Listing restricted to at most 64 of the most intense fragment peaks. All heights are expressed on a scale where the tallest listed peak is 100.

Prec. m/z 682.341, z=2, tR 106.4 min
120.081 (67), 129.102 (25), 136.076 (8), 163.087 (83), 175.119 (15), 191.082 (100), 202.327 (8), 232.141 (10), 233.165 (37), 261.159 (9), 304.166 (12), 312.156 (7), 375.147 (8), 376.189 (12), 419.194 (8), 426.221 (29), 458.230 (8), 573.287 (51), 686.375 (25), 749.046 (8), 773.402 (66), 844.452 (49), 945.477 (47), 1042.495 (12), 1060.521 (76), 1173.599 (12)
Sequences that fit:
* [Carbamyl]-FIDTASIFGHGR: 0.90
Calculated mass: 1362.6680 Da
Share of listed intensity explained: 83%
Ion assignments: [(120.081, "imm. F"), (163.087, "a1+"), (175.119, "y1+"), (191.082, "b1+"), (232.141, "y2+"), (233.165, "internal IF-CO"), (261.159, "internal IF"), (304.166, "b2+"), (419.194, "b3+"), (426.221, "y4+"), (573.287, "y5+"), (686.375, "y6+"), (773.402, "y7+"), (844.452, "y8+"), (1042.495, "y10-H2O+"), (1060.521, "y10+"), (1173.599, "y11+")]

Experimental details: The sample derives from Arabidopsis thaliana. Conditions of this sample: material: seedlings; genotype: expressing LTi6b-GFP; treatment: control bait LTi6b-GFP; time: 10 days old; extract: GFP-Trap immunoprecipitation, on-bead trypsin digest. The proteins had been digested by trypsin. Spectra were recorded on Q Exactive using HCD fragmentation.